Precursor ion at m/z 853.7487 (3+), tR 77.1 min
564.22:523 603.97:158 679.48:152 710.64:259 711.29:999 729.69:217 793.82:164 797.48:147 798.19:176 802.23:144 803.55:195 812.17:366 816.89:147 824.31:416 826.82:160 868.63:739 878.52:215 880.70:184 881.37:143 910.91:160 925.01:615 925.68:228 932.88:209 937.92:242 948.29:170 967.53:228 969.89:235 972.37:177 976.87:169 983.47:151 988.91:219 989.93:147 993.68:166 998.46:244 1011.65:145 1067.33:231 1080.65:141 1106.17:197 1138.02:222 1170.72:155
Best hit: N(deam)SLLGIEGANSIFTGFLLFPDM(ox)DA (prob. 30%); or NSLLGIEGAN(deam)SIFTGFLLFPDM(ox)DA (prob. 25%)
Assignments for the first candidate:
* 564.22 = y5
* 711.29 = y6
* 812.17 = b16^2
* 824.31 = y7
* 868.63 = b17^2
* 925.01 = b18^2
* 998.46 = b19^2
* 1170.72 = b12

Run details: Species in the dataset: Mus musculus and Rattus norvegicus. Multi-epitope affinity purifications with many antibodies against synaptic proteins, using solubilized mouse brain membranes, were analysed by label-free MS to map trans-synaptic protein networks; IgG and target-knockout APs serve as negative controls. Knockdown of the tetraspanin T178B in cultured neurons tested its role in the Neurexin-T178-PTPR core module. The sample: material: brain membrane fraction; genotype: HA-NLGN1 knock-in; treatment: affinity purification with anti-HA-NLGN1; method: Orbitrap Elite, CID top10. Proteins were proteolysed with trypsin. Low-resolution MS/MS; allow 0.5 m/z on fragment masses.